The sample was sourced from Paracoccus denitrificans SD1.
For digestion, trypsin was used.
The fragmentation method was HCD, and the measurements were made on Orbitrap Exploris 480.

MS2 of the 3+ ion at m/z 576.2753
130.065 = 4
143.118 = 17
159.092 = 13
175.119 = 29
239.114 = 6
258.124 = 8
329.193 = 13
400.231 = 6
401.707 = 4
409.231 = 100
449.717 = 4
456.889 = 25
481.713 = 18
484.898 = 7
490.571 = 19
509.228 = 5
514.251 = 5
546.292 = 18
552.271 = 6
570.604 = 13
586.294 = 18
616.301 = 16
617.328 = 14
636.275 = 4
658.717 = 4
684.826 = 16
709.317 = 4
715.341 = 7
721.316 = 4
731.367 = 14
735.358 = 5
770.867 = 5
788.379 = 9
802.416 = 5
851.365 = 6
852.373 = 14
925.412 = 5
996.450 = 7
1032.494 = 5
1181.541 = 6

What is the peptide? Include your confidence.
{"WATHGAATEANAHPHR": "very high"}

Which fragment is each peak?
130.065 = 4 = none
143.118 = 17 = none
159.092 = 13 = imm. W
175.119 = 29 = y1+
239.114 = 6 = TH internal
258.124 = 8 = b2+
329.193 = 13 = none
400.231 = 6 = none
401.707 = 4 = y7++
409.231 = 100 = y3+
449.717 = 4 = none
456.889 = 25 = y13+++
481.713 = 18 = none
484.898 = 7 = none
490.571 = 19 = y14+++
509.228 = 5 = none
514.251 = 5 = y15+++
546.292 = 18 = y4+
552.271 = 6 = y10++
570.604 = 13 = p-NH3+++
586.294 = 18 = none
616.301 = 16 = y12++
617.328 = 14 = y5+
636.275 = 4 = none
658.717 = 4 = none
684.826 = 16 = y13++
709.317 = 4 = none
715.341 = 7 = none
721.316 = 4 = none
731.367 = 14 = y6+
735.358 = 5 = y14++
770.867 = 5 = y15++
788.379 = 9 = none
802.416 = 5 = y7+
851.365 = 6 = none
852.373 = 14 = none
925.412 = 5 = b9+
996.450 = 7 = b10+
1032.494 = 5 = y9+
1181.541 = 6 = b12+